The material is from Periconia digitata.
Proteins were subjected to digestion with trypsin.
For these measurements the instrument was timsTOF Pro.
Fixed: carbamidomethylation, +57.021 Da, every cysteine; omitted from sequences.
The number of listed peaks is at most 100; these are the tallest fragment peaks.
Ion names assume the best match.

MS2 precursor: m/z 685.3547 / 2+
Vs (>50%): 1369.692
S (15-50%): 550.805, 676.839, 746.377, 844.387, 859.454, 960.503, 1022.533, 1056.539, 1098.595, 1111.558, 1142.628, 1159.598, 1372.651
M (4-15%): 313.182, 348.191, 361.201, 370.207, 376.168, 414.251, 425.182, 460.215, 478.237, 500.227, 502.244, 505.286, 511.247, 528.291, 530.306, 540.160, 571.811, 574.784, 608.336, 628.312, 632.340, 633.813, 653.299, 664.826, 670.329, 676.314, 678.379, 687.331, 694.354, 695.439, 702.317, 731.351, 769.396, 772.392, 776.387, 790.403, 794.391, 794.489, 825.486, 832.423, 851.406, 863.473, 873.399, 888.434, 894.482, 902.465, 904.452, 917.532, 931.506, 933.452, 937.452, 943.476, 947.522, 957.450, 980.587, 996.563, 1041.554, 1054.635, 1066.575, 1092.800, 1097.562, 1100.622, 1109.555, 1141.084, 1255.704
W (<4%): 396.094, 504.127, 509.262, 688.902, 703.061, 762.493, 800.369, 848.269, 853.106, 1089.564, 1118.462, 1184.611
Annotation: 348.191 b3 | 511.247 b4 | 530.306 y4 | 676.839 prec-NH3++ | 746.377 y6 | 859.454 y7 | 1022.533 y8 | 1109.555 y9
Possible peptides:
1. LFSYLDTQINR - 0.90
Modified residues: none
Calculated mass: 1368.7038 Da
Precursor mass error: -6.5 ppm
Explained intensity: 15%
Bond coverage: 5 of 10
Protein: Catalase (PDIGIT_LOCUS8068, A0A9W4UIM9)
Taxon: Periconia digitata
Precursor neutral mass: 1368.695 Da
Order taken from the database: L1-F2, D6-T7, Q8-R11